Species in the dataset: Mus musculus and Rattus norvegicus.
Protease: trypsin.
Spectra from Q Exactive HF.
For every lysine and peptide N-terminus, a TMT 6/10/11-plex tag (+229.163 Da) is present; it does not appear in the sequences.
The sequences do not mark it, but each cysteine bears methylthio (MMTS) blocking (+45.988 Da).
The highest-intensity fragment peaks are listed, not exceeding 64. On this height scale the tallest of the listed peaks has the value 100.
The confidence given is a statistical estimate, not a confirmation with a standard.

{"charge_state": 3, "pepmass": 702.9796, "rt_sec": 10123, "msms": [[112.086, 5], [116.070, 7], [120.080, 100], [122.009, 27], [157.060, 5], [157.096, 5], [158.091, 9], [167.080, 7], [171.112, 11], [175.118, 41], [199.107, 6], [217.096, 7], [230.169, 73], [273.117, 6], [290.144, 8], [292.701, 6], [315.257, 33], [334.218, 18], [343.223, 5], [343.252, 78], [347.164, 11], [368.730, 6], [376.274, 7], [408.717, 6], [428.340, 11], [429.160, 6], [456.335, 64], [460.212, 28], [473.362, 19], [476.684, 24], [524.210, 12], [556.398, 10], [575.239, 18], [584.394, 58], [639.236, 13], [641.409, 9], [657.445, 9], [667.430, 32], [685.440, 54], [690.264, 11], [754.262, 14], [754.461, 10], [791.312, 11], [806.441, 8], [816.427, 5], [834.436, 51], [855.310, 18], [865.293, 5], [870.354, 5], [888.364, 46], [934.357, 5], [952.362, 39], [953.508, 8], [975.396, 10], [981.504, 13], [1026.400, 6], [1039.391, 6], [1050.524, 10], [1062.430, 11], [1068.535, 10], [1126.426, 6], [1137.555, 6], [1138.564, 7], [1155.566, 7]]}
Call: LLQTCFSSPTDDSM[+15.9949]DR (prob. 0.99)
Modified residues: oxidation on M14; Formula: C83[13C]4H140N21[15N]O32S3; Monoisotopic mass: 2105.9271 Da; Explained intensity: 85%; Backbone bonds with an ion: 14 of 15; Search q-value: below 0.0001; Observed mass: 2105.917 Da; Order not shown by the fragments: S13-M14
Peak identities: 175.118 (y1), 290.144 (y2), 524.210 (y4), 639.236 (y5), 754.262 (y6), 855.310 (y7), 952.362 (y8), 476.684 (y8++), 1039.391 (y9), 1126.426 (y10), 343.252 (b1), 456.335 (b2), 584.394 (b3), 685.440 (b4), 834.436 (b5), 981.504 (b6), 1068.535 (b7), 1155.566 (b8), 158.091 (y1-NH3), 273.117 (y2-NH3), 460.212 (y4-CH4SO), 575.239 (y5-CH4SO), 690.264 (y6-CH4SO), 791.312 (y7-CH4SO), 888.364 (y8-CH4SO), 934.357 (y8-H2O), 975.396 (y9-CH4SO), 1062.430 (y10-CH4SO), 667.430 (b4-H2O), 816.427 (b5-H2O), 1050.524 (b7-H2O), 1137.555 (b8-H2O), 315.257 (a1), 428.340 (a2), 556.398 (a3), 657.445 (a4), 806.441 (a5), 953.508 (a6), 171.112 (internal PT-CO), 199.107 (internal PT), 429.160 (internal PTDD), 112.086 (R-NH3 immonium), 120.080 (F immonium), 230.169 (whole tag), 1138.564 (b8-H2O isotope)